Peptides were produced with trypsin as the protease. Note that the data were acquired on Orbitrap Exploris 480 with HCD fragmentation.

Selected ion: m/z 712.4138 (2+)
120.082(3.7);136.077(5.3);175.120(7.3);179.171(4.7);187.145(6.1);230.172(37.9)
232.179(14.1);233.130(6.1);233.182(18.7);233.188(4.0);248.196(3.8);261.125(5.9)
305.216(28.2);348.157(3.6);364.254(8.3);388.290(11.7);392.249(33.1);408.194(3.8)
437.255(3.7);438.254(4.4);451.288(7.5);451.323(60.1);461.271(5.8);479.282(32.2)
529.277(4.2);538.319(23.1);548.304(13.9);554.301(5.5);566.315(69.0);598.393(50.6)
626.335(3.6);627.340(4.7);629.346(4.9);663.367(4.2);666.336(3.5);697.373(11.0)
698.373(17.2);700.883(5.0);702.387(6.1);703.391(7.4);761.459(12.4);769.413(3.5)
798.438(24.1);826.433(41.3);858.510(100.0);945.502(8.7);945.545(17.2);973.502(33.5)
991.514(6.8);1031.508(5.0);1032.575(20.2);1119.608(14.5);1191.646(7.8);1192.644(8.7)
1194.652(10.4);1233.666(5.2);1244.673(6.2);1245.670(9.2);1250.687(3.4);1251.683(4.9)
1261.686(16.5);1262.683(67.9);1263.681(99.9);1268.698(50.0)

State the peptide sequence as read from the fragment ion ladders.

The precursor has m/z 712.4138 and charge 2+, which gives a neutral mass of 1422.813 Da.

From the C-terminus, the y series, with water plus one proton (19.018) as its origin:
y1 451.323: +432.305 = K(+304.21)
y2 598.393: +147.070 = F
y3 761.459: +163.066 = Y
y4 858.510: +97.051 = P
y5 945.545: +87.035 = S
y6 1032.575: +87.030 = S
What is left from the last y ion to MH+: 391.25 = S with the terminal +304.21

b ladder as read from the N-terminus, with a proton (1.007) as the base:
b1 392.249: +391.242 = S with the terminal +304.21
b2 479.282: +87.033 = S
b3 566.315: +87.033 = S
b4 663.367: +97.052 = P
b5 826.433: +163.066 = Y
b6 973.502: +147.069 = F
Remaining mass between the last b ion and MH+ - H2O: 432.31 = K(+304.21)

This spectrum was matched to (tmtpro)-SSSPYFK(tmtpro), which has a computed mass of 1422.800 Da.

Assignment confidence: high
What each peak is:
m/z 120.082: immonium F
m/z 136.077: immonium Y
m/z 233.130: PY-CO internal
m/z 261.125: PY internal
m/z 305.216: cleaved tag
m/z 348.157: SPY internal
m/z 364.254: a1
m/z 392.249: b1
m/z 408.194: PYF internal
m/z 451.288: a2
m/z 451.323: y1
m/z 461.271: b2-H2O
m/z 479.282: b2
m/z 538.319: a3
m/z 548.304: b3-H2O
m/z 566.315: b3
m/z 598.393: y2
m/z 663.367: b4
m/z 761.459: y3
m/z 798.438: a5
m/z 826.433: b5
m/z 858.510: y4
m/z 945.502: a6
m/z 945.545: y5
m/z 973.502: b6
m/z 1032.575: y6